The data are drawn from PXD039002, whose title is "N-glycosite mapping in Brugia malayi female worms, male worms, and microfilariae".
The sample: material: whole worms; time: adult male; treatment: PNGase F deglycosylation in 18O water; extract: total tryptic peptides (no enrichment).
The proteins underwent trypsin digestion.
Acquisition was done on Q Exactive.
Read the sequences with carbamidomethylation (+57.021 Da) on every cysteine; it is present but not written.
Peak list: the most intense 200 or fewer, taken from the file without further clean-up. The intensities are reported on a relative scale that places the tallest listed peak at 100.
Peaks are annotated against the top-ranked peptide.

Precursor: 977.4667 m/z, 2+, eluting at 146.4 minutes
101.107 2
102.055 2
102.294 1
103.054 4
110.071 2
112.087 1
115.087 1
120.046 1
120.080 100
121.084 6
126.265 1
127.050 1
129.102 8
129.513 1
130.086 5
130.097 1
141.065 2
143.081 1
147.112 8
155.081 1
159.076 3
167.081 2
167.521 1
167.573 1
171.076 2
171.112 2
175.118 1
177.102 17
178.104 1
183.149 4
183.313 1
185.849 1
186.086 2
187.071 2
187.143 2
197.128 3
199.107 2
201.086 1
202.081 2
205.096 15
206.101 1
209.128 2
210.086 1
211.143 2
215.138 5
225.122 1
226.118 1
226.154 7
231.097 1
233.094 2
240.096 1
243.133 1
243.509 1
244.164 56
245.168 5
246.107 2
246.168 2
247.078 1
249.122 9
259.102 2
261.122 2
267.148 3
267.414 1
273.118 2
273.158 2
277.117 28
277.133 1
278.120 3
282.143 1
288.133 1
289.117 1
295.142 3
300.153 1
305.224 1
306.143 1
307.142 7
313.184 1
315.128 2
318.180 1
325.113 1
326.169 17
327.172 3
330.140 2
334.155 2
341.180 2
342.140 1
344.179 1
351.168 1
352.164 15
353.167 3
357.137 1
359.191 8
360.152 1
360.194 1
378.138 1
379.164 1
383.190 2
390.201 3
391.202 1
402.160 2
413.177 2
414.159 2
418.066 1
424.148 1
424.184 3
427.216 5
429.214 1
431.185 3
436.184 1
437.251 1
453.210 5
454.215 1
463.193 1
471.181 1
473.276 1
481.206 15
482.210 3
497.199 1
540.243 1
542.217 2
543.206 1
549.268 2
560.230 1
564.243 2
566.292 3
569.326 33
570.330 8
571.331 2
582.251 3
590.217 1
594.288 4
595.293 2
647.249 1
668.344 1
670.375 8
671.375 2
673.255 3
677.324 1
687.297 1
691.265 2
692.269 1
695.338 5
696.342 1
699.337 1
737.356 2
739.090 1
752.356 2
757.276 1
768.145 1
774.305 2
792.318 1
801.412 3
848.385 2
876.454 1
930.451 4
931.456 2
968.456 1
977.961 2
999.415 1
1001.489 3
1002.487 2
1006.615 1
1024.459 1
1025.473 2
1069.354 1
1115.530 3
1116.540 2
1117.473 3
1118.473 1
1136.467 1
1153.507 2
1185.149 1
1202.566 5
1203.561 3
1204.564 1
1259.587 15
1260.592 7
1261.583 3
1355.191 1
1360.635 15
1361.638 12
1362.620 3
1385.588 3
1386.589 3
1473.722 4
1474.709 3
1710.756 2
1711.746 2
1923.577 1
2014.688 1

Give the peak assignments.
y1 (147.11); y2 (244.16); y3 (359.19); y5 (569.33); y6 (670.38); y7 (801.41); y8 (930.45); y9 (1001.49); y10 (1115.53); y11 (1202.57); y12 (1259.59); y13 (1360.64); y14 (1473.72); y14^2 (737.36); b2 (205.10); b3 (352.16); b4 (481.21); b5 (594.29); b6 (695.34); b7 (752.36); b10 (1024.46); b11 (1153.51); b13 (1385.59); b16 (1710.76); y1-H2O (129.10); y1-NH3 (130.09); y2-H2O (226.15); y3-H2O (341.18); y10-H2O^2 (549.27); b3-H2O (334.16); b4-H2O (463.19); b6-H2O (677.32); a2 (177.10); a4 (453.21); a5 (566.29); p-H2O^2 (968.46); TG-H2O internal (141.07); TG internal (159.08); TP-CO internal (171.11); PI-CO internal (183.15); NA internal (186.09); IT-CO internal (187.14); IT-H2O internal (197.13); TP internal (199.11); AE internal (201.09); SN internal (202.08); PI internal (211.14); IT internal (215.14); EI-H2O internal (225.12); MT internal (233.09); EI internal (243.13); TGS internal (246.11); FE-CO internal (249.12); GSN internal (259.10); FF-CO internal (267.15); SNA internal (273.12); FE internal (277.12); FF internal (295.14); NAE internal (315.13); PID internal (326.17); GSNA internal (330.14); EIT internal (344.18); TGSN internal (360.15); FEI internal (390.20); SNAE internal (402.16); FFE internal (424.18); TPID internal (427.22); immonium K (101.11); immonium E (102.06); immonium F (120.08); immonium F 13C (121.08); a2 13C (178.10); b2 13C (206.10); y2 13C (245.17); FE internal 13C (278.12); PID internal 13C (327.17); b3 13C (353.17); y3 13C (360.19); FEI internal 13C (391.20); a4 13C (454.22); b4 13C (482.21); y5 13C (570.33); y5 13C2 (571.33); b5 13C (595.29); y6 13C (671.38); b6 13C (696.34); y8 13C (931.46); y9 13C (1002.49); y10 13C (1116.54); y11 13C (1203.56); y11 13C2 (1204.56); y12 13C (1260.59); y13 13C (1361.64); b13 13C (1386.59); b16 13C (1711.75)

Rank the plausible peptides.
GFFEITGSNAEMTPIDPK
P(correct): 0.99